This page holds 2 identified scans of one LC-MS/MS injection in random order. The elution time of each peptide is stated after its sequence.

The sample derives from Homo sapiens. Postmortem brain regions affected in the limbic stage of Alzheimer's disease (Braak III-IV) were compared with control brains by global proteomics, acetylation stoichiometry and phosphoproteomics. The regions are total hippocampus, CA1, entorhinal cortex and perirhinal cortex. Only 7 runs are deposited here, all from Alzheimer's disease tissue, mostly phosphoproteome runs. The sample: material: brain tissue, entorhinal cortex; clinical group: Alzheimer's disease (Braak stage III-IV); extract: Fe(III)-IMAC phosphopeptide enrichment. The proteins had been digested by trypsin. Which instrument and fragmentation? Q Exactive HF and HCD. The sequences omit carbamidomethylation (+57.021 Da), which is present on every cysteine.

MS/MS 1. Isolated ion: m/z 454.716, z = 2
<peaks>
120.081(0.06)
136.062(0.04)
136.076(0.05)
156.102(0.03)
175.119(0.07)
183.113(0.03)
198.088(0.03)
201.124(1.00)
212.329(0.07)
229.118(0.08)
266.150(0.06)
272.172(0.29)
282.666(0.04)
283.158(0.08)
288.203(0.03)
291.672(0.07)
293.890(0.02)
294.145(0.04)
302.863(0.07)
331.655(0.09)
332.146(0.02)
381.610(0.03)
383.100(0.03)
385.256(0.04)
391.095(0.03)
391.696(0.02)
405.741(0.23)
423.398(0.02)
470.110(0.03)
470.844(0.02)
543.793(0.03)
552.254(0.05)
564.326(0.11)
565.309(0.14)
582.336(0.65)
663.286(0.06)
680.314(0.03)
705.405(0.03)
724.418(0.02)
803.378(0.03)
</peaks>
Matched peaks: {"175.119": "y1+", "201.124": "a2+", "229.118": "b2+", "272.172": "y2+", "291.672": "y5-H3PO4++", "331.655": "y5-H2O++", "332.146": "y5-NH3++", "385.256": "y3+", "552.254": "y4+", "582.336": "y5-H3PO4+", "663.286": "y5-NH3+", "680.314": "y5+"}
Peptide: DIQS[+79.9663]LPR
Certainty: confident, 99%
Not ruled out: -
Recorded at 64.2 min

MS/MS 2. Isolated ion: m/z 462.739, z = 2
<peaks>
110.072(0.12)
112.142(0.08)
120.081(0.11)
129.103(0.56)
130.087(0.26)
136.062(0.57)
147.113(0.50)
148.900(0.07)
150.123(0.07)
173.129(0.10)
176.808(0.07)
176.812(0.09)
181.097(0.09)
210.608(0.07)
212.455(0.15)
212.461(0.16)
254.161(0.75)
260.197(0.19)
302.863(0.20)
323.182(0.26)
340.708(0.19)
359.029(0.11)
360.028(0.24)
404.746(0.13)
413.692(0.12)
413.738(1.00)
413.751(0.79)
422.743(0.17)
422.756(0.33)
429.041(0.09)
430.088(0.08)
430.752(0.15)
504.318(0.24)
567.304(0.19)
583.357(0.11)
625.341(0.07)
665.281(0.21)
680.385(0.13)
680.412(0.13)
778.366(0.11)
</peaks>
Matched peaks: {"120.081": "Imm-F", "129.103": "y1-H2O+", "130.087": "y1-NH3+", "147.113": "y1+", "254.161": "b2+", "260.197": "y2+", "323.182": "b3-H3PO4+", "413.751": "precursor-H3PO4++", "504.318": "y4+", "567.304": "b5-H3PO4+", "665.281": "b5+", "680.385": "b6-H3PO4+", "778.366": "b6+"}
Peptide: RPS[+79.9663]PFLK
Certainty: confident, 98%
Not ruled out: -
Recorded at 44.0 min